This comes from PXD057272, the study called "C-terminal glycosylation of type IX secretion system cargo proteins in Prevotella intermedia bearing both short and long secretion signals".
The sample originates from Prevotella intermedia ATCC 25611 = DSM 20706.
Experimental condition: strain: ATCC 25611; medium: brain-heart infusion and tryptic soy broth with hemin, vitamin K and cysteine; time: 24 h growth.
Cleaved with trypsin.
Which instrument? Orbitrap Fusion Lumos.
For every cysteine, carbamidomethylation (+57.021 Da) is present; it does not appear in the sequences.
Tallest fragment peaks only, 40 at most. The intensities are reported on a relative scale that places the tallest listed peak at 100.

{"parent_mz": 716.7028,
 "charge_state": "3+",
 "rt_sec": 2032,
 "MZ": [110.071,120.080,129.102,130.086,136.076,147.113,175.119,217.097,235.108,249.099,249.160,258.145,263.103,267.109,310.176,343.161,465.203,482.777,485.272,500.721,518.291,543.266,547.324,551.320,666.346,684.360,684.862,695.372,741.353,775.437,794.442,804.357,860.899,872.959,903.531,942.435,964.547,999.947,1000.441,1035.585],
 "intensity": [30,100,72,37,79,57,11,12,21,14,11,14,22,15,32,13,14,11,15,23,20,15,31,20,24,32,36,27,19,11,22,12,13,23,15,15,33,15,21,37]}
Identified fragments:
y1 +K: 147.11
y2 +Y: 310.18
y5 +AGL: 551.32
y6 +D: 666.35
y7 +K: 794.44
y9 +GL: 964.55
y9^2: 482.78
y10 +A: 1035.59
y10^2: 518.29
y16^2: 872.96
b7^2: 465.20
b8 +A: 1000.44
b8^2: 500.72
y1-18: 129.10
y1-17: 130.09
p-64^3: 695.37
immonium H: 110.07
immonium Y: 136.08
Top candidate: M(+15.99)KQHLCDALAGLKDAGLYK (almost certain)
Molecular formula: C93H154N26O28S2
Calculated monoisotopic mass: 2147.0867 Da
Intensity explained: 56%
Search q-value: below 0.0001
Taxon: Prevotella intermedia
Observed mass: 2147.087 Da
Residues the ladder does not order: M1-Q3, H4-D7, G11-L12, A15-L17